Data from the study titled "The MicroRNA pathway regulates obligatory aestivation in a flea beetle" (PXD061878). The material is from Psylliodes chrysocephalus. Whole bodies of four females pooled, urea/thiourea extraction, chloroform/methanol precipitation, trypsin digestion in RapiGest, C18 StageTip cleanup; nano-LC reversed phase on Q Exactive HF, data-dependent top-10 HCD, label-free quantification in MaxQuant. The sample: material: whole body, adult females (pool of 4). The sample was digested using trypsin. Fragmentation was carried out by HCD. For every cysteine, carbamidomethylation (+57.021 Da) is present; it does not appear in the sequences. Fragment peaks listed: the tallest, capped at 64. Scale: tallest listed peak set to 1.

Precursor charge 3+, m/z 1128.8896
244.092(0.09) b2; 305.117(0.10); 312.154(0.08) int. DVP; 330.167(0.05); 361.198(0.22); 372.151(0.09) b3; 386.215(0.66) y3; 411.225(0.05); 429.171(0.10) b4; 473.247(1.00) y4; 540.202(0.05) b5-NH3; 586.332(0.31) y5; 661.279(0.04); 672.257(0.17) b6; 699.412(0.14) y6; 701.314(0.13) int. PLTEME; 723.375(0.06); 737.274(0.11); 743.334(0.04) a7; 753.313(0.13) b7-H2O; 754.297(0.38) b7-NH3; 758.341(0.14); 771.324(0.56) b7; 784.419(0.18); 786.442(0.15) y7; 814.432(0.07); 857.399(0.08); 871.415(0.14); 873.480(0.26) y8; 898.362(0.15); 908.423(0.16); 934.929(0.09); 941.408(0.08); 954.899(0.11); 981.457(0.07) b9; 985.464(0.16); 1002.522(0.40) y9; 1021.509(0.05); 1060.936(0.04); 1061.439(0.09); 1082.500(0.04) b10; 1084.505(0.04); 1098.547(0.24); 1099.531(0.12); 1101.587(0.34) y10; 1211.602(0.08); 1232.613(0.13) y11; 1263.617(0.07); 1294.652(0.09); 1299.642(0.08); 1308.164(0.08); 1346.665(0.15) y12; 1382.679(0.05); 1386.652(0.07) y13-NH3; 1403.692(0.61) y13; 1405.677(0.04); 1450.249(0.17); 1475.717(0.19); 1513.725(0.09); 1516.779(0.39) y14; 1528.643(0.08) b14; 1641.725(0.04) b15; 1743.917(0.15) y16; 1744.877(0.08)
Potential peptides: {"NEQGQDVPLTEMEGINILGNMVESSILSPNR": "almost certain"}
Modifications: none
Formula: C141H234N40O52S2
Calculated mass: 3383.6337 Da
Cleavages seen: 21 of 30
Neutral mass: 3383.647 Da